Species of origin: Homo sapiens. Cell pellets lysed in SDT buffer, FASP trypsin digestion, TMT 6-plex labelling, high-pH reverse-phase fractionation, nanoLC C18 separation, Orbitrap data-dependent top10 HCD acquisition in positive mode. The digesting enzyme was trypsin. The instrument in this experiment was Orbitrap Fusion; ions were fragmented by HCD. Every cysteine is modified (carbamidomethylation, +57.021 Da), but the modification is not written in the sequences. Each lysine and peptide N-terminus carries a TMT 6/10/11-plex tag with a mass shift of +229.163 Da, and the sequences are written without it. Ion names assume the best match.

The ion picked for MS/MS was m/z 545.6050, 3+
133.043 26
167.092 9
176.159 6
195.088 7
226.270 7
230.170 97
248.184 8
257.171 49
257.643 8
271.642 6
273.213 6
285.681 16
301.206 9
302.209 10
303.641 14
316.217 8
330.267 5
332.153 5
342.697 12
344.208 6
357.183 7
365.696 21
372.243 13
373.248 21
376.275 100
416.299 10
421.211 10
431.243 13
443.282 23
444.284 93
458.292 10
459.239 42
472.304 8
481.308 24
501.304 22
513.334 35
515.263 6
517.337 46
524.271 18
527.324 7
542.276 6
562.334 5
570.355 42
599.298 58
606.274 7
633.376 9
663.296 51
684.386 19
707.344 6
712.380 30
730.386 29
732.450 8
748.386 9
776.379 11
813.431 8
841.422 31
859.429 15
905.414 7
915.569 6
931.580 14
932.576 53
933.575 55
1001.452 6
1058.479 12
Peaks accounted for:
m/z 376.28: y1
m/z 513.33: y2
m/z 257.17: y2++
m/z 570.36: y3
m/z 285.68: y3++
m/z 730.39: y4
m/z 365.70: y4++
m/z 859.43: y5
m/z 459.24: b2
m/z 606.27: b3
m/z 663.30: b4
m/z 776.38: b5
m/z 905.41: b6
m/z 357.18: y4-NH3++
m/z 841.42: y5-H2O
m/z 421.21: y5-H2O++
m/z 542.28: b3-CH4SO
m/z 599.30: b4-CH4SO
m/z 712.38: b5-CH4SO
m/z 1001.45: b7-CH4SO
m/z 1058.48: b8-CH4SO
m/z 316.22: a1
m/z 431.24: a2
m/z 748.39: a5
m/z 524.27: p-CH4SO+++
m/z 133.04: immonium C(cam)
m/z 230.17: intact tag
Leading candidate: NDM[+15.9949]GLECGHK, very high
Modifications: oxidation on M3; Calculated mass: 1633.7958 Da; Mass error: -1.6 ppm; Explained intensity: 56%; Bonds covered: 8 of 9; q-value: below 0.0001; Protein match: SH3 and PX domain-containing protein 2B (SH3PXD2B, A1X283); Residues: 592-601